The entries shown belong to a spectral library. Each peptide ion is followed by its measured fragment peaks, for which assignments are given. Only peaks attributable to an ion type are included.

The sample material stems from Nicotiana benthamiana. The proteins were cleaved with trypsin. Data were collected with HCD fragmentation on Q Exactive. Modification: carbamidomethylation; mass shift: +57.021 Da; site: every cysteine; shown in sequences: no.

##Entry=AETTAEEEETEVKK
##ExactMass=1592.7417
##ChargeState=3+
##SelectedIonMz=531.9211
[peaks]
173.09; 1000 <a2>
175.11; 127 <int TT-CO>
185.09; 227 <int TT-H2O>
201.09; 595 <b2>
203.10; 248 <int TT>
213.09; 103 <int ET-H2O>
231.10; 133 <int ET>
241.08; 58 <int EE-H2O>
259.09; 92 <int EE>
275.21; 170 <y2>
284.12; 76 <b3-H2O>
302.13; 59 <b3>
374.28; 117 <y3>
385.17; 79 <b4-H2O>
403.19; 60 <b4>
496.25; 75 <y8^2+>
503.32; 104 <y4>
551.77; 132 <y9-H2O^2+>
560.78; 101 <y9^2+>
596.29; 250 <y10^2+>
604.37; 190 <y5>
646.82; 186 <y11^2+>
697.34; 215 <y12^2+>
733.40; 164 <y6>
862.45; 290 <y7>
973.48; 68 <y8-H2O>
991.49; 323 <y8>
1102.53; 59 <y9-H2O>
1120.54; 221 <y9>
1191.57; 355 <y10>
//
Confidence: 0.99